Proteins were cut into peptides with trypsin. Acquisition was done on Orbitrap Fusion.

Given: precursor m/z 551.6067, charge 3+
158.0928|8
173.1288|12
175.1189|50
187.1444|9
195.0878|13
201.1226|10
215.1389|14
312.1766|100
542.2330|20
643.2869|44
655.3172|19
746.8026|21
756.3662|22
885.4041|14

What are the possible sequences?
HGYIGDLEIIDDHR
How sure: almost certain, 99%

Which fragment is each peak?
158.09 (y1-NH3); 175.12 (y1); 195.09 (b2); 312.18 (y2); 542.23 (y4); 643.29 (b6); 655.32 (y5); 756.37 (b7); 885.40 (b8)

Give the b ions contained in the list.
b2, b6, b7 and b8.